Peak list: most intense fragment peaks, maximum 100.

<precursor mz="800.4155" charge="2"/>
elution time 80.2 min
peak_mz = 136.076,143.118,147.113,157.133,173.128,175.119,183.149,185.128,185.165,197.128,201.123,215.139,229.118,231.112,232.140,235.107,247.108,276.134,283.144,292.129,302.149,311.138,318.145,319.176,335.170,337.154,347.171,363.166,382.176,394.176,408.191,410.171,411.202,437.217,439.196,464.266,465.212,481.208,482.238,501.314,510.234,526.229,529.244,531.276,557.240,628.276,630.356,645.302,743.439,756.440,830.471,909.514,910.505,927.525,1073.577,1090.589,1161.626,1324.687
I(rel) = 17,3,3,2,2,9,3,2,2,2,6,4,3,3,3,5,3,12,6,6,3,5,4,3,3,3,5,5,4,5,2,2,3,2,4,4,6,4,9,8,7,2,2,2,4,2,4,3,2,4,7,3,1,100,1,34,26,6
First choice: GAFYAYPSIEGLVGR
Confidence in the match: 99%
Modified residues: none
Formula: C75H110N18O21
Calculated monoisotopic mass: 1598.8093 Da
Precursor error: +4.5 ppm
Intensity explained: 74%
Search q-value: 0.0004
Residues whose order the peaks leave open: G1-F3, G11-V13
Peak assignments:
Y immonium: 136.076
internal SI-CO: 173.128
y1+: 175.119
internal SI: 201.123
y2+: 232.140
internal YA: 235.107
b3+: 276.134
internal FY-CO: 283.144
internal FY: 311.138
internal AFY: 382.176
a4+: 411.202
b4+: 439.196
y9++: 464.266
a5+: 482.238
y5+: 501.314
b5+: 510.234
y6+: 630.356
y7+: 743.439
y8+: 830.471
y9-H2O+: 909.514
y9-NH3+: 910.505
y9+: 927.525
y10+: 1090.589
y11+: 1161.626
y12+: 1324.687

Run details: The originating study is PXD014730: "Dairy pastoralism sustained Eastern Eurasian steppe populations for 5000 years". The sample: organism: Homo sapiens (ancient); material: dental calculus; extract: demineralized, SP3 protein extraction. Proteolysis was carried out with trypsin. The instrument in this experiment was Q Exactive.